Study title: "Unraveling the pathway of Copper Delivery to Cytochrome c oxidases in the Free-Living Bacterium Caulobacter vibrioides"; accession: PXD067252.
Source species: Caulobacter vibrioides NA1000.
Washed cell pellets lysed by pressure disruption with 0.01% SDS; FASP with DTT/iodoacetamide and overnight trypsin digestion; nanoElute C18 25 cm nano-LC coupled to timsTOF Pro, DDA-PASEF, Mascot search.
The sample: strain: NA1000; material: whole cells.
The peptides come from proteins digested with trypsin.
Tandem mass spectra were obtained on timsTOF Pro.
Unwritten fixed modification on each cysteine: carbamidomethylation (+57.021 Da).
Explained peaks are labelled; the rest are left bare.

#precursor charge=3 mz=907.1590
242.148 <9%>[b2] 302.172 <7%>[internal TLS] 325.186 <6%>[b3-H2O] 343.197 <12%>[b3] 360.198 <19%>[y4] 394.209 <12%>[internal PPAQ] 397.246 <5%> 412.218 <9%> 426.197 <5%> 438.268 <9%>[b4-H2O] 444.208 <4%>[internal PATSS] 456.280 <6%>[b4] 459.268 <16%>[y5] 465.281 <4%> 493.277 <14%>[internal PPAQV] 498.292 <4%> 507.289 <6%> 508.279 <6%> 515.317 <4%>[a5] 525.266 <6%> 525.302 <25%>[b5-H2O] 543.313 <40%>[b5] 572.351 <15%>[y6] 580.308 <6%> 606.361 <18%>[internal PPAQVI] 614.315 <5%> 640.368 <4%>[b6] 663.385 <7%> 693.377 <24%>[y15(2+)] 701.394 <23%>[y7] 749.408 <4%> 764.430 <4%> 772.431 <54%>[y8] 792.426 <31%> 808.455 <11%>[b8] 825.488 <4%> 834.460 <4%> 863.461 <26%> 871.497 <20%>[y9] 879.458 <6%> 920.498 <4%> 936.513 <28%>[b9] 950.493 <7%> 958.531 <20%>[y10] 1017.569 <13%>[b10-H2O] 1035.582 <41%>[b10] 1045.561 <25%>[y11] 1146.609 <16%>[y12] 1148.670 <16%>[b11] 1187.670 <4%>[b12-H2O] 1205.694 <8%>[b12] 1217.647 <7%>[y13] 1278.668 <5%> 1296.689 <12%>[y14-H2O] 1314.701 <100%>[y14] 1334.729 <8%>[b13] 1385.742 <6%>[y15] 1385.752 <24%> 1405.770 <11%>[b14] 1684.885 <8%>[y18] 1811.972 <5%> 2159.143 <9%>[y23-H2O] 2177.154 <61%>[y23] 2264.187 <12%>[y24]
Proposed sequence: LQTLSPPAQVIGEAPATSSVAEIVGGAR
Estimated probability: 99%
Alternatives: none in contention
Modifications: none
Molecular formula: C118H199N33O40
Monoisotopic mass: 2718.4552 Da
Backbone bonds with an ion: 22 of 27
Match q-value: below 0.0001
Protein: Phospho-2-dehydro-3-deoxyheptonate aldolase (CCNA_01463, A0A0H3C6M7)
Organism: Caulobacter vibrioides
Precursor neutral mass: 2718.455 Da
Residues whose order the peaks leave open: L1-Q2, P7-A8, G25-R28